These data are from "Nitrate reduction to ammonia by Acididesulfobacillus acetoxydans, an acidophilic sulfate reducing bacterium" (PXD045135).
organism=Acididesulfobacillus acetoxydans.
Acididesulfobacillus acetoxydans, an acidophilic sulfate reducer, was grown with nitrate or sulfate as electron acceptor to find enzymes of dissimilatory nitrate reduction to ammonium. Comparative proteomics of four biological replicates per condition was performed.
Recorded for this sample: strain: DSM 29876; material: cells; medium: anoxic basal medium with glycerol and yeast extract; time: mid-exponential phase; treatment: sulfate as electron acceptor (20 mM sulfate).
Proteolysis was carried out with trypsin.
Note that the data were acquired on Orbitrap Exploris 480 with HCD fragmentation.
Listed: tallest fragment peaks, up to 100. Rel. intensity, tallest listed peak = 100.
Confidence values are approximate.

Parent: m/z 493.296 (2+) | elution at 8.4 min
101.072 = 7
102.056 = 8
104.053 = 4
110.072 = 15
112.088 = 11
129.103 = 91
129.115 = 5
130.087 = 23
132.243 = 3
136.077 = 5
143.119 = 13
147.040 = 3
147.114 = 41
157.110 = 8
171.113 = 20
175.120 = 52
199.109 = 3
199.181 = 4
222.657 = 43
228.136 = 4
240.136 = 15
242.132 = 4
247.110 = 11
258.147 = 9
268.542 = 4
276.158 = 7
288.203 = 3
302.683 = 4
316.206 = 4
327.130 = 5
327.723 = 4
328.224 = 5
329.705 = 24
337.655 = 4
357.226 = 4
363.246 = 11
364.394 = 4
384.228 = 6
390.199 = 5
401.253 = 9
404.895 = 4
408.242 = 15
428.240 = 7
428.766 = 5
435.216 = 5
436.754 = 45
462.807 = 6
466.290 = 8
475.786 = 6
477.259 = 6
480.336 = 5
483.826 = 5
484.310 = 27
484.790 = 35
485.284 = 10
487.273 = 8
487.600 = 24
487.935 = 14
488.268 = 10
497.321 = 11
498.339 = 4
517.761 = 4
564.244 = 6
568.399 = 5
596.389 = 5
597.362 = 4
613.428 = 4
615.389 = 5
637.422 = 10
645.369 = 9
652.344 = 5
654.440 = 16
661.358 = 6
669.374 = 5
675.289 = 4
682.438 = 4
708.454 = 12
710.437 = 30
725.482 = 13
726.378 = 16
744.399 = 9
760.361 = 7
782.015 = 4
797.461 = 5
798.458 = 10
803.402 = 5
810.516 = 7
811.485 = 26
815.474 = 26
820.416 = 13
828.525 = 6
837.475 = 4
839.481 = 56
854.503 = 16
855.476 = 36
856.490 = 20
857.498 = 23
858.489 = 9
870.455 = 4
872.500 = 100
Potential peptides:
1. LGGIRVNEK (confidence 0.99)
Intensity explained: 52%; From protein: Coenzyme A disulfide reductase (DEACI_2816, A0A8S0Y3U5); Species: Acididesulfobacillus acetoxydans; Stretches of unproven order: none
Identified fragments: 102.06 = Imm-E, 112.09 = Imm-R-NH3, 129.10 = y1-H2O, 129.12 = Imm-R, 130.09 = y1-NH3, 143.12 = a2, 147.11 = y1, 171.11 = b2, 228.14 = b3, 258.15 = y2-H2O, 276.16 = y2, 390.20 = y3, 408.24 = y7++, 428.24 = y8-NH3++, 436.75 = y8++, 484.79 = parent-NH3++, 497.32 = b5, 568.40 = a6, 596.39 = b6, 645.37 = y5, 682.44 = a7, 710.44 = b7, 797.46 = y7-H2O, 798.46 = y7-NH3, 811.49 = a8, 815.47 = y7, 839.48 = b8, 854.50 = y8-H2O, 855.48 = y8-NH3, 872.50 = y8